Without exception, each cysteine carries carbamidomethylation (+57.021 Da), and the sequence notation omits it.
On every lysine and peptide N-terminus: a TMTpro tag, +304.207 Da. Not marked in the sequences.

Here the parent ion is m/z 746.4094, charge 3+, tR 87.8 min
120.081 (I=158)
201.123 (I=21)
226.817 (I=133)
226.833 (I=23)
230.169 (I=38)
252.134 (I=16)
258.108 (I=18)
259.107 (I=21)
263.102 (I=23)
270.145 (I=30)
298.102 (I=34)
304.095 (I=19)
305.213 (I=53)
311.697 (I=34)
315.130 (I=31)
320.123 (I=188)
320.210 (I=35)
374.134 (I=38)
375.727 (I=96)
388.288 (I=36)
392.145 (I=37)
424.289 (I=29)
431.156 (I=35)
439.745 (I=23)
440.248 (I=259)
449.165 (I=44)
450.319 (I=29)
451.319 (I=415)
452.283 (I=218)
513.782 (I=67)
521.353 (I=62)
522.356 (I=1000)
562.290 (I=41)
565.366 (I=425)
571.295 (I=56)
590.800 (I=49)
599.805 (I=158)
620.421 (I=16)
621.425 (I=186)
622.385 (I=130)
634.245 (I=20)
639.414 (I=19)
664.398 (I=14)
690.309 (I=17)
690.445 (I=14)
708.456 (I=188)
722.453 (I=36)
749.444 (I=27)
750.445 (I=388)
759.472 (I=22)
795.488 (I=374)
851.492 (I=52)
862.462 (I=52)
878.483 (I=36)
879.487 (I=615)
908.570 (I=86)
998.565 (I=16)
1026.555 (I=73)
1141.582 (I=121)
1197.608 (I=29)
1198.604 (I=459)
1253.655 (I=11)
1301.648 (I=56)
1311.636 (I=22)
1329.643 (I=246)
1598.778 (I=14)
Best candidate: FIGQEFDGMISSVAK
Certainty: firm
Modifications: only the fixed ones
Intensity explained: 80%
Protein: Ribonuclease R (vacB, Q6MQN7)
Protein positions: 554-568
Organism: Bdellovibrio bacteriovorus
Neutral mass: 2236.206 Da
Residues whose order the peaks leave open: none
What each peak is:
| m/z | ion |
|---|---|
| 522.356 | y2+ |
| 879.487 | b5+ |
| 1198.604 | b8+ |
| 565.366 | b2+ |
| 451.319 | y1+ |
| 750.445 | b4+ |
| 795.488 | y5+ |
| 1329.643 | b9+ |
| 452.283 | b1+ |
| 320.123 | int. FDG |
| 708.456 | y4+ |
| 621.425 | y3+ |
| 120.081 | imm. F |
| 622.385 | b3+ |
| 1141.582 | b7+ |
| 908.570 | y6+ |
| 1026.555 | b6+ |
| 1301.648 | a9+ |
| 305.213 | cleaved tag |
| 862.462 | b5-NH3+ |
| 851.492 | a5+ |
| 449.165 | int. EFDG |
| 374.134 | int. EFD-H2O |
| 392.145 | int. EFD |
| 722.453 | a4+ |
| 315.130 | int. GQE |
| 424.289 | a1+ |
| 263.102 | int. FD |
| 1311.636 | b9-H2O+ |
| 201.123 | int. IS |
| 304.095 | int. DGM |
| 258.108 | int. QE |
| 998.565 | a6+ |
| 690.445 | y4-H2O+ |
| 1598.778 | b12-H2O+ |

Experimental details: The sample was prepared from Bdellovibrio bacteriovorus HD100. The sample: strain: HD100 and K-12 MG1655; material: cell pellet; genotype: wild type; medium: Ca/HEPES buffer. Digestion of the proteins employed trypsin. Instrument | Orbitrap Fusion Lumos.